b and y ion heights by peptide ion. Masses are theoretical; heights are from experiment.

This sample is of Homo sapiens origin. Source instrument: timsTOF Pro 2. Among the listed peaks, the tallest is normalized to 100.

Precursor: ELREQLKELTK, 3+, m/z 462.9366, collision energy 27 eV
430.266 52 y7++
490.287 100 y4
513.783 91 b8++
528.278 97 b4
572.838 71 y9++
618.382 75 y5
656.336 78 b5
731.466 62 y6
769.420 67 b6
1026.558 40 b8

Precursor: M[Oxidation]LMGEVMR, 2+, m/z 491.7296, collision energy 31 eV
261.127 100 b2
392.167 52 b3
405.228 68 y3
534.270 38 y4
591.292 52 y5
722.332 65 y6
835.416 61 y7

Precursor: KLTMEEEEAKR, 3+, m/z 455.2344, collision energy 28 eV
374.251 81 y3
381.193 98 y6++
445.714 91 y7++
474.274 25 b4
503.294 65 y4
511.235 96 y8++
561.758 94 y9++
603.317 60 b5
618.300 91 y10++
632.336 100 y5
732.360 65 b6
761.379 97 y6
861.402 52 b7
890.421 71 y7
1021.462 71 y8
1122.510 46 y9

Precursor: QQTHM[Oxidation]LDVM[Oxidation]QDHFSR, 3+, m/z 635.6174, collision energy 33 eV
358.172 52 b3
409.219 44 y3
468.703 53 y7++
495.231 61 b4
518.237 66 y8++
546.278 84 y4
575.751 100 y9++
642.266 40 b5
661.305 96 y5
755.350 31 b6
774.340 59 y12++
789.364 41 y6
824.864 41 y13++
870.377 33 b7
936.399 34 y7
969.446 14 b8
1150.495 66 y9

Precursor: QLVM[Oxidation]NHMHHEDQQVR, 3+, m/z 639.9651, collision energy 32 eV
341.218 52 b3
402.246 29 y3
456.220 52 y7++
524.750 44 y8++
530.305 40 y4
590.270 52 y9++
602.297 21 b5
645.331 71 y5
658.799 34 y10++
715.821 63 y11++
739.356 31 b6
774.374 38 y6
789.338 46 y12++
838.873 100 y13++
870.396 36 b7
911.433 28 y7
1048.492 45 y8

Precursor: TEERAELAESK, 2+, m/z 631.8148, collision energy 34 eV
231.098 43 b2
363.187 49 y3
434.225 40 y4
516.241 66 b4
547.309 34 y5
716.321 7 b6
747.388 100 y7
829.405 44 b7
900.442 43 b8
1029.485 52 b9
1116.517 66 b10

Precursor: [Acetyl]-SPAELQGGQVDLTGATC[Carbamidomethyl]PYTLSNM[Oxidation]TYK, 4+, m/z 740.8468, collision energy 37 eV
298.140 100 b3
411.224 45 y3
540.266 44 b5
668.325 56 b6
725.346 98 b7
1233.582 47 y10

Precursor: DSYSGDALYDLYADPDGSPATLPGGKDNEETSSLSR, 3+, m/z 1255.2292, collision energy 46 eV
453.162 64 b4
625.210 42 b6
633.302 91 y11++
650.347 63 y6
696.247 48 b7
738.850 74 y14++
795.392 63 y15++
809.331 28 b8
972.395 51 b9
1001.987 70 y20++
1087.422 50 b10
1108.027 48 y22++
1137.502 31 y10
1165.541 73 y23++
1200.505 47 b11
1201.059 49 y24++
1282.591 100 y25++
1363.569 65 b12
1371.606 73 b27++
1396.646 57 y27++
1428.628 50 b28++
1434.606 41 b13
1478.178 79 y28++
1651.710 42 b32++

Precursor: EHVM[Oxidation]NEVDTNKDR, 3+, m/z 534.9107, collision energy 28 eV
366.177 45 b3
418.241 18 y3
424.217 97 y7++
532.284 50 y4
545.760 50 y9++
619.278 95 y10++
633.331 48 y5
657.293 91 b11++
668.812 23 y11++
748.358 50 y6
756.298 100 b6
976.469 32 y8

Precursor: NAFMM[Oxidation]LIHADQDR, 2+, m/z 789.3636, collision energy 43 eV
333.156 47 b3
418.204 100 y3
533.231 63 y4
604.269 67 y5
611.232 34 b5
724.316 53 b6
741.327 72 y6
854.411 66 y7
967.496 58 y8
974.459 29 b8
1045.496 43 b9
1114.531 54 y9
1160.523 49 b10
1245.571 10 y10
1392.640 56 y11
1403.608 46 b12

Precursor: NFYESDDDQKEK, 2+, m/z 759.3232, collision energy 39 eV
425.182 66 b3
532.309 100 y4
554.225 67 b4
647.336 92 y5
756.284 65 b6
762.363 62 y6
877.390 94 y7
964.422 65 y8
986.337 52 b8
1093.464 89 y9
1242.491 32 b10
1256.528 46 y10
1371.534 27 b11

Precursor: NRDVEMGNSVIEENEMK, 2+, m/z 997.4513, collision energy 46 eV
271.151 54 b2
386.178 100 b3
485.247 39 b4
521.239 52 y4
614.289 28 b5
650.281 42 y5
779.324 26 y6
892.408 42 y7
991.477 39 y8
1003.426 16 b9
1078.509 29 y9
1102.495 36 b10
1192.551 8 y10
1215.579 8 b11
1249.573 60 y11
1473.664 48 b13

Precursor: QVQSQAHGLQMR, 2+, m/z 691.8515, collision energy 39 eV
306.159 84 y2
547.302 47 y4
604.324 64 y5
741.382 79 y6
779.379 86 b7
812.420 33 y7
836.401 71 b8
940.478 95 y8
949.485 100 b9
1027.510 51 y9
1155.569 59 y10
1254.637 41 y11